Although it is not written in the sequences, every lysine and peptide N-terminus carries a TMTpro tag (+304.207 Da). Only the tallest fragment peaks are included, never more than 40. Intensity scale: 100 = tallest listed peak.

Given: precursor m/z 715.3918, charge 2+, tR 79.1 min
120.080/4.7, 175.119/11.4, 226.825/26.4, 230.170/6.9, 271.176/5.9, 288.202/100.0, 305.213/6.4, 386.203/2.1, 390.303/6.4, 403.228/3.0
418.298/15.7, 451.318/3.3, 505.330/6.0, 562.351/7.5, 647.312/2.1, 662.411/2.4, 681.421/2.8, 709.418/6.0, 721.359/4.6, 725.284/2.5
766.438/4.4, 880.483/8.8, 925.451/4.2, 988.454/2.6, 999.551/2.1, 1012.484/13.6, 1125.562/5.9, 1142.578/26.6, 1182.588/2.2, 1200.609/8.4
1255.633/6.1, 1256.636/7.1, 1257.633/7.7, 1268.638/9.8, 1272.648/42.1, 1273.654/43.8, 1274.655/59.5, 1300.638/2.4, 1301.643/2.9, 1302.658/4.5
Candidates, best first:
1. LSGFGNFDLR (99%)
Molecular formula: C59[13C]7H101N15[15N]2O18; Calculated mass: 1428.7686 Da; Precursor error: +0.3 ppm; Matched intensity: 51%; Cleavages seen: 9 of 9; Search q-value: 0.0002; Neutral mass: 1428.769 Da
Matched peaks: 120.080 [Imm-F]; 175.119 [y(1)]; 271.176 [y(2)-17]; 288.202 [y(2)]; 305.213 [tag ion]; 386.203 [y(3)-17]; 390.303 [a(1)]; 403.228 [y(3)]; 418.298 [b(1)]; 505.330 [b(2)]; 562.351 [b(3)]; 647.312 [y(5)-17]; 681.421 [a(4)]; 709.418 [b(4)]; 721.359 [y(6)]; 766.438 [b(5)]; 880.483 [b(6)]; 925.451 [y(8)]; 1012.484 [y(9)]; 1125.562 [b(8)-17]; 1142.578 [b(8)]

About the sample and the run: enzyme=trypsin. Recorded on Orbitrap Fusion Lumos.